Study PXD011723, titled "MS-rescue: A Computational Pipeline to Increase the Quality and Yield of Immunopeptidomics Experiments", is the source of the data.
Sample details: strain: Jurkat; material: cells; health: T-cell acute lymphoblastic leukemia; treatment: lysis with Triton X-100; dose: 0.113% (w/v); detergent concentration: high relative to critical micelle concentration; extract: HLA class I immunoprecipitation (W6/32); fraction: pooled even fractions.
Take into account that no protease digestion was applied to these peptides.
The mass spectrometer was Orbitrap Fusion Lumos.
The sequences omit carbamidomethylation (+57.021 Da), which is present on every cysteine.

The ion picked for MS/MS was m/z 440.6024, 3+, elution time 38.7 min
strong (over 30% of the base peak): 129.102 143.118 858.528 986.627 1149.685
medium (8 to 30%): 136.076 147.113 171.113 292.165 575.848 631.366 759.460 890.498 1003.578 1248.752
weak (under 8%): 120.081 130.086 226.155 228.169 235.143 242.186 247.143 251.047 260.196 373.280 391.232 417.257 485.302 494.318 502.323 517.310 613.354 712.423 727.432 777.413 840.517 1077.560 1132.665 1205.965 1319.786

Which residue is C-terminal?
K = lysine.

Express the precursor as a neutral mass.
1318.785 Da, which is the difference m/z − 1.00728 multiplied by 3.

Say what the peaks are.
y1+ +K 147.113; y2+ +L 260.196; y3+ +L 373.280; y4+ +E 502.323; y5+ +E 631.366; y6+ +K 759.460; y7+ +V 858.528; y8+ +K 986.627; y9+ +Y 1149.685; y10+ +V 1248.752; b2+ +AV 171.113; y1-H2O+ 129.102; y1-NH3+ 130.086; y2-H2O+ 242.186; y5-H2O+ 613.354; y7-H2O+ 840.517; y9-NH3+ 1132.665; a2+ 143.118; precursor+ 1319.786; int KV 228.169; int YK 292.165; int VYK 391.232; imm. Y 136.076

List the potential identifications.
AVYKVKEELLK, firm

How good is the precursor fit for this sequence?
m/z (calc) = 440.6026; error = -0.5 ppm.

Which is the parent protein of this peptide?
Activating transcription factor 7-interacting protein 1 (ATF7IP, Q6VMQ6), residues 28 to 38.

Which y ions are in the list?
y1, y2, y3, y4, y5, y6, y7, y8, y9 and y10.